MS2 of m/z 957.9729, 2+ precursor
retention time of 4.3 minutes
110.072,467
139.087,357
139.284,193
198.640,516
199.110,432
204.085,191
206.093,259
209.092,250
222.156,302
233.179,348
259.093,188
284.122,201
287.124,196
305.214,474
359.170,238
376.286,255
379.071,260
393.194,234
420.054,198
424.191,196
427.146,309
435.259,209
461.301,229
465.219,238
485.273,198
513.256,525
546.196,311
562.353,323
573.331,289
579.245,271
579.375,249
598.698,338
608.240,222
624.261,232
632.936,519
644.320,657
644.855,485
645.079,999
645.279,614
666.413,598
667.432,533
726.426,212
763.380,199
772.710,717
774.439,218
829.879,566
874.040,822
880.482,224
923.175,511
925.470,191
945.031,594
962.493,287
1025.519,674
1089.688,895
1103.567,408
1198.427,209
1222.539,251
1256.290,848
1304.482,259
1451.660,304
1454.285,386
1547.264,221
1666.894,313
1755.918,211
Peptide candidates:
- [TMTpro]-EEYSC[Carbamidomethyl]EFGSAK[TMTpro]: low, 55%
Identified fragments:
intact tag: 305.214
y4+: 666.413

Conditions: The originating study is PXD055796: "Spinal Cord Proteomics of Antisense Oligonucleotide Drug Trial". Taxon: Homo sapiens. Sample details: run type: fraction series; material: spinal cord tissue; extract: high-pH reversed-phase peptide fraction; fraction: 54. Protease: trypsin. MS instrument: Orbitrap Astral | fragmentation: HCD.